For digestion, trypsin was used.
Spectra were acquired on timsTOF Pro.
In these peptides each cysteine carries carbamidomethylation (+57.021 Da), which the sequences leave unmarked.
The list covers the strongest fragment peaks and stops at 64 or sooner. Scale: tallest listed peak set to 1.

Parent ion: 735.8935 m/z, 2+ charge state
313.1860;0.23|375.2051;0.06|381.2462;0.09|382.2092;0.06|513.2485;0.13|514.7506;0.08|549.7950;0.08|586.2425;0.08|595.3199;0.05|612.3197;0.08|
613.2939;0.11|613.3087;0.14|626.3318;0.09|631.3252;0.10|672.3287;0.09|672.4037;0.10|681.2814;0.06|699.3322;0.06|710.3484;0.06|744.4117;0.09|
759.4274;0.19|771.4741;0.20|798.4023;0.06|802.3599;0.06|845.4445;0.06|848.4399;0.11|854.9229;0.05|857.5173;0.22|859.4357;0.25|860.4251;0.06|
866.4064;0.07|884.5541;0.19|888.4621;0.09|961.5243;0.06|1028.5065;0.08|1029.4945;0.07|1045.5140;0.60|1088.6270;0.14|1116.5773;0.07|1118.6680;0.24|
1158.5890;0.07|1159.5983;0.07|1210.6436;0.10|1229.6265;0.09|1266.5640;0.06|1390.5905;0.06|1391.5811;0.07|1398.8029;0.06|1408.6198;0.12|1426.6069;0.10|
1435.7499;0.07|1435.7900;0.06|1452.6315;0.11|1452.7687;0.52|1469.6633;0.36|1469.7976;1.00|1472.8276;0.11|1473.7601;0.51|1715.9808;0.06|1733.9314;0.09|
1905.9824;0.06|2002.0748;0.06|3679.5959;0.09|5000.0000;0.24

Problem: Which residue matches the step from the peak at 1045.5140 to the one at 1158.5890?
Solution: The difference is 113.0750, which corresponds to leucine or isoleucine (L/I), residue mass 113.0841.

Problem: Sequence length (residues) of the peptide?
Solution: Its length is 12 residues.

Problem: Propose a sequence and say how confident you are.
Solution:
#1 QALIWDIQQMPK: secure, 99%

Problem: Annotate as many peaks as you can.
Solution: y8 (1045.51), y7 (859.44), b3 (313.19), y5 (631.33), y6 (744.41), y8-NH3 (1028.51), y8-NH3++ (514.75), y9 13C (1159.60), y9 (1158.59), b6-NH3 (710.35), y3 (375.21), b5-NH3 (595.32)